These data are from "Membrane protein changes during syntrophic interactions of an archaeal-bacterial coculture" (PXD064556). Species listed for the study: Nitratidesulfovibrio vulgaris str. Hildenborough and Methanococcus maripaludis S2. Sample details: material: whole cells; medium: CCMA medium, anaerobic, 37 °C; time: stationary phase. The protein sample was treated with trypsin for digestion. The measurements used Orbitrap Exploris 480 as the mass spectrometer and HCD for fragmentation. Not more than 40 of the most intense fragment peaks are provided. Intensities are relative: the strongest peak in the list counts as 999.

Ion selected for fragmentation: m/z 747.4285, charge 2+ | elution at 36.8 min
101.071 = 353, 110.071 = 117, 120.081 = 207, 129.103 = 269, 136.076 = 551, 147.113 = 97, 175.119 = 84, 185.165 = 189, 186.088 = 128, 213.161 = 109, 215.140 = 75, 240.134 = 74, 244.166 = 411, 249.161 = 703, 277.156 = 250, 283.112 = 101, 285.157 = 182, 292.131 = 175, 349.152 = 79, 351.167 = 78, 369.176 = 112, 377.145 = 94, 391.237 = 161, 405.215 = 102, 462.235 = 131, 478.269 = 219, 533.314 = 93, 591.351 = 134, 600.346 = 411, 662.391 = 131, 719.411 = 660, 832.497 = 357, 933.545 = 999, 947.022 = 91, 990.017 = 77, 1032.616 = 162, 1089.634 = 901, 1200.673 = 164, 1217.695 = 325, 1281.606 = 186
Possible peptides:
- LYQGVTLGALSFPK - almost certain
Formula: C71H112N16O19 | Calculated mass: 1492.8290 Da | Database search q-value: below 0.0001 | Measured neutral mass: 1492.842 Da | Order taken from the database: L1-Y2
Interpreted peaks:
  147.11 y1
  244.17 y2
  391.24 y3
  478.27 y4
  591.35 y5
  662.39 y6
  719.41 y7
  832.50 y8
  933.55 y9
  1032.62 y10
  1089.63 y11
  1217.70 y12
  277.16 b2
  405.22 b3
  462.24 b4
  129.10 y1-H2O
  1200.67 y12-NH3
  600.35 y12-H2O(2+)
  249.16 a2
  186.09 int(QG)
  215.14 int(TL)
  285.16 int(QGV)
  292.13 int(YQ)
  349.15 int(YQG)
  101.07 imm(Q)
  120.08 imm(F)
  136.08 imm(Y)